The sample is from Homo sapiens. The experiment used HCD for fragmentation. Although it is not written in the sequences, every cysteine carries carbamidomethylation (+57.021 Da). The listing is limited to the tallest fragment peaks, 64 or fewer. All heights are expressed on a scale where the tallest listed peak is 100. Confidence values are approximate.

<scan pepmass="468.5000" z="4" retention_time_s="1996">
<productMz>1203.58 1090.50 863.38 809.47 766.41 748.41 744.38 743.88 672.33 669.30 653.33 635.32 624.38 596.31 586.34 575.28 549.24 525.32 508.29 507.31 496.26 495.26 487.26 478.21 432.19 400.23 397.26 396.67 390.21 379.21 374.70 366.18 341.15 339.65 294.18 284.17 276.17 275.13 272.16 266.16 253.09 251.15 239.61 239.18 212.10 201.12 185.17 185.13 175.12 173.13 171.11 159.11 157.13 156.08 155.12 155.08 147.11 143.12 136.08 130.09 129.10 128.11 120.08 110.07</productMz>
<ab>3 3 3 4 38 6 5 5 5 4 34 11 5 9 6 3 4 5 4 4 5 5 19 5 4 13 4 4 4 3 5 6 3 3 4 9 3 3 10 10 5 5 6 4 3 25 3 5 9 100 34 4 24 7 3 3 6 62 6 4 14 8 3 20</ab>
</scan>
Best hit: TVALPGGEHAENAVQIHK
Probability: 99%
Other possibilities: none close
Modifications: none | Molecular formula: C81H131N25O26 | Calculated mass: 1869.9697 Da | Error: +0.6 ppm | Share of listed intensity explained: 40% | From protein: Leucine-rich repeat transmembrane neuronal protein 1 (LRRTM1, Q86UE6) | Stretches of unproven order: T1-V2, P5-E11, N12-A13
Ion assignments: 110.07: imm. H | 129.10: y(1)-H2O | 130.09: y(1)-NH3 | 147.11: y(1) | 173.13: a(2) | 201.12: b(2) | 212.10: int. PGG | 266.16: y(2)-H2O | 272.16: b(3) | 284.17: y(2) | 341.15: int. PGGE | 379.21: int. QIH | 397.26: y(3) | 478.21: int. PGGEH | 496.26: y(14)^3 | 507.31: y(4)-H2O | 508.29: y(4)-NH3 | 525.32: y(4) | 549.24: int. PGGEHA | 624.38: y(5) | 743.88: y(14)^2 | 744.38: y(14)^2 iso1 | 809.47: y(7)